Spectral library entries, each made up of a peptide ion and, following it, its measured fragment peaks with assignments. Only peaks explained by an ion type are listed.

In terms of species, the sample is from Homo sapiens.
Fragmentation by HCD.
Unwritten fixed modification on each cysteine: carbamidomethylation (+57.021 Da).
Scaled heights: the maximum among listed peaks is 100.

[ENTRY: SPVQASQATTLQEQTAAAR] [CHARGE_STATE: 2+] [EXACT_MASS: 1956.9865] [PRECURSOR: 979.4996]
# m/e | Int. | ion
157.097 | 20 | a_2
169.133 | 15 | internal PV-28
175.118 | 19 | y_1
185.092 | 35 | b_2
197.128 | 6 | internal PV
200.102 | 5 | internal QA
228.133 | 3 | internal VQ
246.155 | 19 | y_2
266.149 | 30 | b_3-18
269.123 | 5 | internal QAS-18
284.160 | 34 | b_3
287.135 | 4 | internal QAS
299.172 | 5 | internal VQA
317.192 | 21 | y_3
325.186 | 32 | internal PVQ
388.229 | 22 | y_4
396.222 | 15 | internal PVQA
412.218 | 65 | b_4
465.244 | 18 | b_5-18
466.230 | 7 | b_5-17
483.255 | 54 | b_5
489.277 | 24 | y_5
552.275 | 7 | b_6-18
570.285 | 15 | b_6
617.335 | 27 | y_6
680.336 | 15 | b_7-18
698.344 | 18 | b_7
746.369 | 30 | y_7
752.361 | 6 | b_8-17
769.383 | 21 | b_8
828.915 | 7 | y_16-18(2+)
874.437 | 63 | y_8
970.482 | 18 | parent-18(2+)
987.517 | 54 | y_9
1088.563 | 59 | y_10
1189.607 | 100 | y_11
1260.652 | 90 | y_12
1371.677 | 8 | y_13-17
1388.705 | 49 | y_13
1458.726 | 15 | y_14-17
1475.745 | 86 | y_14
1546.773 | 58 | y_15
1674.852 | 8 | y_16
Confidence in the match: 99%

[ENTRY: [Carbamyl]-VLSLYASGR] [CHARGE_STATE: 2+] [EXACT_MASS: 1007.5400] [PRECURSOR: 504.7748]
# m/e | Int. | ion
72.081 | 26 | immonium V
86.097 | 100 | immonium L/I
115.086 | 82 | a_1
136.075 | 17 | immonium Y
143.081 | 97 | b_1
158.091 | 2 | y_1-17
173.128 | 13 | internal LS-28
175.118 | 7 | y_1
183.112 | 6 | internal LS-18
201.122 | 11 | internal LS
207.111 | 1 | internal YA-28
228.169 | 2 | a_2
232.139 | 9 | y_2
235.107 | 1 | internal YA
256.164 | 42 | b_2
296.195 | 4 | internal LSL-18
314.207 | 1 | internal LSL
315.203 | 1 | a_3
319.170 | 16 | y_3
325.185 | 72 | b_3-18
343.196 | 12 | b_3
368.191 | 1 | y_7-18(2+)
390.207 | 35 | y_4
438.269 | 15 | b_4-18
553.270 | 82 | y_5
666.352 | 18 | y_6
753.387 | 27 | y_7
866.464 | 6 | y_8
Confidence in the match: 99%